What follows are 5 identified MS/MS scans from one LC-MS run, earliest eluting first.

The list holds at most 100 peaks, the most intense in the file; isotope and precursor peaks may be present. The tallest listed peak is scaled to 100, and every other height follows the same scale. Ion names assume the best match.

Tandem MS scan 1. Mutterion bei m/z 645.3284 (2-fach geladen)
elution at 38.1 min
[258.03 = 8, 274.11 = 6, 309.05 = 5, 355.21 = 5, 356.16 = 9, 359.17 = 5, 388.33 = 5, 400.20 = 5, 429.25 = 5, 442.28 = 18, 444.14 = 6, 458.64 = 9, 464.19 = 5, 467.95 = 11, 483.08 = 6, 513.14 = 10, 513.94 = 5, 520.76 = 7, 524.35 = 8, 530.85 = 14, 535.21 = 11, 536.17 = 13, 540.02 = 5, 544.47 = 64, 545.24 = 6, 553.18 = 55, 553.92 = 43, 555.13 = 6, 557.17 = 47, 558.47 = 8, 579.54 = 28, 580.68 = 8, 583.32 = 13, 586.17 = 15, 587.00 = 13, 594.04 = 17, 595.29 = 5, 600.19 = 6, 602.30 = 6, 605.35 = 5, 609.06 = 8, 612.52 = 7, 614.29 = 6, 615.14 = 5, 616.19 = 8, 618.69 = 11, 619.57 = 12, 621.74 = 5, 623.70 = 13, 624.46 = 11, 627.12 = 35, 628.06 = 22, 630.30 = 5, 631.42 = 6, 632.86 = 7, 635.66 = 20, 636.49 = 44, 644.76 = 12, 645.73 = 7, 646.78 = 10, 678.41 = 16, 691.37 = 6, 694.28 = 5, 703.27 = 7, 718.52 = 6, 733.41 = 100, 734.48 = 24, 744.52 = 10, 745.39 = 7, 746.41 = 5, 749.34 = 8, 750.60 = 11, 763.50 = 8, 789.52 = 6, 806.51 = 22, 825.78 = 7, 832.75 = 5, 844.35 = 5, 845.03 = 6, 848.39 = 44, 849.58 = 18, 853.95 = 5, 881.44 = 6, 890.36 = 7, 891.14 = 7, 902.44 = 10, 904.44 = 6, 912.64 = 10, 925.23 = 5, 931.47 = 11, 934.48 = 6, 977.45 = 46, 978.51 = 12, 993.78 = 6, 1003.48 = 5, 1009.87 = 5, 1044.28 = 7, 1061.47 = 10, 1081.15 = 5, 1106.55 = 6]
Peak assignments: y2 +VR (274.11), y3 +N (388.33), y4 +F (535.21), y6 +PT (733.41), y7 +D (848.39), y8 +E (977.45), y9²⁺ +Q (553.18), b4 (442.28), b5 +D (557.17), b8 +PTF (902.44), prec-H2O²⁺ (636.49), y6 isotope (734.48), y7 isotope (849.58), y8 isotope (978.51)
Sequences that fit:
#1 LAQEDPTFNVR, 99%
Monoisotopic mass: 1288.6412 Da; Matched intensity: 34%; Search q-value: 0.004

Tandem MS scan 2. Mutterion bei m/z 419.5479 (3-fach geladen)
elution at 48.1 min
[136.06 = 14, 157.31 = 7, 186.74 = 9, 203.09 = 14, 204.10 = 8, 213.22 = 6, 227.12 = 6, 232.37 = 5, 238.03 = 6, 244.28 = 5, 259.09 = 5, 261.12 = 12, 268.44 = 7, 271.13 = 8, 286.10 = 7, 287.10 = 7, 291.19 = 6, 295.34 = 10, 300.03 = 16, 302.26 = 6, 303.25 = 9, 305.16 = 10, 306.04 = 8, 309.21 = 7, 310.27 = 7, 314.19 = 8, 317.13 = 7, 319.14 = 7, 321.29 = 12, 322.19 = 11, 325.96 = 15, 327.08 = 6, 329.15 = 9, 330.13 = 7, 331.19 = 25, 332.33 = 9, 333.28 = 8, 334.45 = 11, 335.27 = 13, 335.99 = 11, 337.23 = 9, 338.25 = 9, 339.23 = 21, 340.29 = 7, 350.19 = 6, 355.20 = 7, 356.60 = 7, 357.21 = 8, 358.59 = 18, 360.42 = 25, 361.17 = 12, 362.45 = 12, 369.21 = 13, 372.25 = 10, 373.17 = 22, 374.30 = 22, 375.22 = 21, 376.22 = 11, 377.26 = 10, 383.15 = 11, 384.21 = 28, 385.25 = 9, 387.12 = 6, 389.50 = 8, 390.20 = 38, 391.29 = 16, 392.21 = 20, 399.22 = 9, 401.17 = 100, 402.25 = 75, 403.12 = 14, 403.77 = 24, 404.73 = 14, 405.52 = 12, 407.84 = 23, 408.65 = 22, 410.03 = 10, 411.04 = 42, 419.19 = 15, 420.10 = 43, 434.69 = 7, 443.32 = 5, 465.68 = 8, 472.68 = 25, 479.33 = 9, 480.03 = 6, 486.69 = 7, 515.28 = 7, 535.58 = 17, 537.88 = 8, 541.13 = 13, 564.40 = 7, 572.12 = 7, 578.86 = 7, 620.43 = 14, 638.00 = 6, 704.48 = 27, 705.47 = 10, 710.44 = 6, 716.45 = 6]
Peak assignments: y4 (390.20), y6 +YY (716.45), y6²⁺ (358.59), y8²⁺ +IQ (479.33), b3 +ADL (300.03), b5²⁺ +IQ (271.13), b6 +Y (704.48), imm(Y) (136.06), b6 isotope (705.47)
Sequences that fit:
#1 ADLIQYYGTGR, 90%
Monoisotopic mass: 1255.6197 Da; Matched intensity: 11%; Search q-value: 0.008

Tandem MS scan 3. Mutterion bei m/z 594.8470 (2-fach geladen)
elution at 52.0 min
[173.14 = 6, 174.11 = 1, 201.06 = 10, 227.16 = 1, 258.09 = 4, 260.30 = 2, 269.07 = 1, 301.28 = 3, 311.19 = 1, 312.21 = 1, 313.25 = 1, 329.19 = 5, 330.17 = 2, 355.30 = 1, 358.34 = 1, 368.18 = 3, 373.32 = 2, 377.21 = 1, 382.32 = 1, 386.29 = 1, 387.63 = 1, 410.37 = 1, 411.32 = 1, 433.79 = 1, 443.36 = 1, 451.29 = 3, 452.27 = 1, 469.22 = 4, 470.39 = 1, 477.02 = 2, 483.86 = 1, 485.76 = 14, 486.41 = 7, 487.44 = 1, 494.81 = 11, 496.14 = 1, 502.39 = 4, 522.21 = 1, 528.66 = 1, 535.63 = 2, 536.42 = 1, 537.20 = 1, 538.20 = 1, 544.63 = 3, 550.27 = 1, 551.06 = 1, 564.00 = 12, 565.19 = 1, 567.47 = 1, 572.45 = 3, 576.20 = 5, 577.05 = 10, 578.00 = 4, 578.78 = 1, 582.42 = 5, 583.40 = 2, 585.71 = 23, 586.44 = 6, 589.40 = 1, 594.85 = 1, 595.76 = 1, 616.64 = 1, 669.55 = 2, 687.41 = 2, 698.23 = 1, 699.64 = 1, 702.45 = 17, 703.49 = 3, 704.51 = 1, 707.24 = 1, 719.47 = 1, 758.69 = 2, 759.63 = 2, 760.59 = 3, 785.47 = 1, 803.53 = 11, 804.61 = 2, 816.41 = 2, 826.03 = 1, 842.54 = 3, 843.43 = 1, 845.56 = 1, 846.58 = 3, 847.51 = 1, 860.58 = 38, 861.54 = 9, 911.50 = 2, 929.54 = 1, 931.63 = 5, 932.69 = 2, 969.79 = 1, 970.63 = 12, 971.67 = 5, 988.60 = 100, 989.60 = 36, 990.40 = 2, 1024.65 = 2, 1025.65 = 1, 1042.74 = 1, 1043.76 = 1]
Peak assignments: y2 +IK (260.30), y3 +I (373.32), y4 +E (502.39), y6 +IS (702.45), y7 +T (803.53), y8 +G (860.58), y9 +A (931.63), y10 +G (988.60), y10²⁺ (494.81), b2 +TV (201.06), b3 +G (258.09), b4 +A (329.19), b9 (816.41), y8-H2O (842.54), y10-H2O (970.63), y10-H2O²⁺ (485.76), b5-H2O (368.18), b6-H2O (469.22), b7-H2O (582.42), b11-H2O (1024.65), a2 (173.14), a4 (301.28), prec-H2O²⁺ (585.71), b6-H2O isotope (470.39), b7-H2O isotope (583.40), y6 isotope (703.49), y7 isotope (804.61), y8-H2O isotope (843.43), y8 isotope (861.54), y9 isotope (932.69), y10-H2O isotope (971.67), y10 isotope (989.60), b11-H2O isotope (1025.65)
Sequences that fit:
#1 TVGAGTISEIIK, 99%
Monoisotopic mass: 1187.6762 Da; Matched intensity: 74%; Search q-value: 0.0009

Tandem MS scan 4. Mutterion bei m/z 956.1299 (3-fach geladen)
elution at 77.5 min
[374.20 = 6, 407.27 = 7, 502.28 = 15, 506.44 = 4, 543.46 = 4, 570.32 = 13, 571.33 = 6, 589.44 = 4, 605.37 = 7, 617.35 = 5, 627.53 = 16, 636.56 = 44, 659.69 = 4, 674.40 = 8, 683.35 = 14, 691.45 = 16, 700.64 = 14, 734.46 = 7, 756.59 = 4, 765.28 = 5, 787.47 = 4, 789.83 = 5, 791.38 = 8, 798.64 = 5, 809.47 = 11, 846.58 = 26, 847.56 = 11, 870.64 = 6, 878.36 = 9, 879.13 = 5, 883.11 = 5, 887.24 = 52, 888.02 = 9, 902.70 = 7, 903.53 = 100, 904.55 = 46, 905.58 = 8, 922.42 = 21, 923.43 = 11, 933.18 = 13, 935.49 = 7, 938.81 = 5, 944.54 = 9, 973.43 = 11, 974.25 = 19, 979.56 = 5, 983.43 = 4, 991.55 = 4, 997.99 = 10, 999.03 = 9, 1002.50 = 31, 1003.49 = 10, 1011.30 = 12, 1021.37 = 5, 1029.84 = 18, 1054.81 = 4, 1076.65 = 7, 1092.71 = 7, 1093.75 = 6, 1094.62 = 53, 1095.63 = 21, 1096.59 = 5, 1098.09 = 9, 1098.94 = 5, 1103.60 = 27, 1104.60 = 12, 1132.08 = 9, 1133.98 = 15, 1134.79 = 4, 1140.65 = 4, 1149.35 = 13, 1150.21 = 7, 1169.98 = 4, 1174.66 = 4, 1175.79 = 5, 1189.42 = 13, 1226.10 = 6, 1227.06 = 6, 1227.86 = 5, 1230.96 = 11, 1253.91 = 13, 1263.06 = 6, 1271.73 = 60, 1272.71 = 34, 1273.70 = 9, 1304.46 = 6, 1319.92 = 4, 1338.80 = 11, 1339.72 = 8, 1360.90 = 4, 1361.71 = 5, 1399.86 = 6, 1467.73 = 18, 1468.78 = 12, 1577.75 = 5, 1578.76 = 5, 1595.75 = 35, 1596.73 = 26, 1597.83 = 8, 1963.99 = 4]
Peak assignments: y3 +M[+15.9949]LK (407.27), y4 +Y (570.32), y5 +I (683.35), y6 +Y (846.58), y7 +G (903.53), y8 +V (1002.50), y9 +T (1103.60), y10 +A (1174.66), y11 +P (1271.73), y11²⁺ (636.56), y12 +Q (1399.86), y12²⁺ (700.64), y13²⁺ +E (765.28), y15²⁺ +PF (887.24), y16²⁺ +D (944.54), y18²⁺ +LG (1029.84), b4 (506.44), b7 +DGM (809.47), b8 +L (922.42), b9 +G (979.56), b10 +D (1094.62), b12 +PF (1338.80), b13 +E (1467.73), b13²⁺ (734.46), b14 +Q (1595.75), b14²⁺ (798.64), b17²⁺ +PAT (933.18), b18 +V (1963.99), b19²⁺ +G (1011.30), b20²⁺ +Y (1092.71), b21²⁺ +I (1149.35), b22²⁺ +Y (1230.96), b24²⁺ +M[+15.9949]L (1360.90), y12-H2O²⁺ (691.45), b7-H2O (791.38), b10-H2O (1076.65), b14-H2O (1577.75), y17²⁺ or b18-H2O²⁺ (973.43), y4 isotope (571.33), y6 isotope (847.56), y7 isotope (904.55), b8 isotope (923.43), y8 isotope (1003.49), b10 isotope (1095.63), y9 isotope (1104.60), y11 isotope (1272.71), b12 isotope (1339.72), b13 isotope (1468.78), b14 isotope (1596.73)
Sequences that fit:
#1 TQLYDGMLGDPFEQPATVGYIYM[+15.9949]LK, 99%
Monoisotopic mass: 2865.3605 Da; Matched intensity: 72%; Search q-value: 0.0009

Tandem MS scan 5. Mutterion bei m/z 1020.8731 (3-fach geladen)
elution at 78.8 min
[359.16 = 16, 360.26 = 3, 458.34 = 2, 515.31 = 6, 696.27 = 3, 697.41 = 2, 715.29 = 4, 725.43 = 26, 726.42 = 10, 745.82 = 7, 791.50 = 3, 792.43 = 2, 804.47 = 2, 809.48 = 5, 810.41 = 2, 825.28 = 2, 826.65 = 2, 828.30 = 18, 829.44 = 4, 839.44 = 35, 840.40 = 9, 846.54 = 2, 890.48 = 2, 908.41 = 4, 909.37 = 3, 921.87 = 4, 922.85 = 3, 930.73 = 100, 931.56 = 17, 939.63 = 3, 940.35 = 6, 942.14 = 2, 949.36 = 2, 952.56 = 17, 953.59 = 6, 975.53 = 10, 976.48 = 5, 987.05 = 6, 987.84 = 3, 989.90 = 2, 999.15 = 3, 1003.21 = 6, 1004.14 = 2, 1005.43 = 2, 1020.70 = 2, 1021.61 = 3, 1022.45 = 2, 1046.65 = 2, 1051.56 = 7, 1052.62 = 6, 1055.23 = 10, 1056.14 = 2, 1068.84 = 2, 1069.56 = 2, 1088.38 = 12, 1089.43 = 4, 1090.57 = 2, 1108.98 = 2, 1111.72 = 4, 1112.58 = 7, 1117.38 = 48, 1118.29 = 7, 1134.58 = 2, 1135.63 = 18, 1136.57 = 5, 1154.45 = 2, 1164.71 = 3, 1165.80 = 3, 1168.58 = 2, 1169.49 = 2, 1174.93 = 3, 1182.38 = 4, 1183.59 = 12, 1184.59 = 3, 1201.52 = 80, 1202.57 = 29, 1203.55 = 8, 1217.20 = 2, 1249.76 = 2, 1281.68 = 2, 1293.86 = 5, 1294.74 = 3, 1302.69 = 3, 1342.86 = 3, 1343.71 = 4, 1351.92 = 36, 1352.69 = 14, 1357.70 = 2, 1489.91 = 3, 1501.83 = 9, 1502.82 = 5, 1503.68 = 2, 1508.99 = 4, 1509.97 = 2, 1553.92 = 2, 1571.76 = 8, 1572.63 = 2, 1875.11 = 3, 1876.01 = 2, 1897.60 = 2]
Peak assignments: y3 +PSR (359.16), y5 +GV (515.31), y7 +PL (725.43), y8 +N (839.44), y9 +L (952.56), y10 +V (1051.56), y11 +I (1164.71), y14 +PVE (1489.91), y18²⁺ (930.73), y19²⁺ +L (987.05), y21²⁺ +PY (1117.38), b7 (828.30), b9 +PY (1088.38), b10 +L (1201.52), b14 (1571.76), b18²⁺ (1005.43), b19²⁺ +V (1055.23), b20²⁺ +L (1111.72), b21²⁺ +N (1168.58), b25²⁺ (1351.92), b10-H2O (1183.59), y3 isotope (360.26), y7 isotope (726.42), b7 isotope (829.44), y8 isotope (840.40), y9 isotope (953.59), y10 isotope (1052.62), b9 isotope (1089.43), y11 isotope (1165.80), b10-H2O isotope (1184.59), b10 isotope (1202.57), b14 isotope (1572.63)
Sequences that fit:
#1 ILPEEDMPYLPDGTPVEIVLNPLGVPSR, 99%
Monoisotopic mass: 3059.5889 Da; Matched intensity: 67%; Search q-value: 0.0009

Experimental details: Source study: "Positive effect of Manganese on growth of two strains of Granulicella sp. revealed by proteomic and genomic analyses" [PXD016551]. Species of origin: Granulicella sp. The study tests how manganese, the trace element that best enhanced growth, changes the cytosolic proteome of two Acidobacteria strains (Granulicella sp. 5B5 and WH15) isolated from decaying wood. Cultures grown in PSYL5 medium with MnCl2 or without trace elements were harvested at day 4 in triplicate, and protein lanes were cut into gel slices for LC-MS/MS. Sample conditions: strain: WH15; genome: CP042596; material: cells (cytosolic protein extract); time: day 4 of growth; medium: PSYL5 medium. Proteins were cut into peptides with trypsin. The instrument in this experiment was LTQ Orbitrap Velos; ions were fragmented by CID. Fragment tolerance: 0.5 m/z.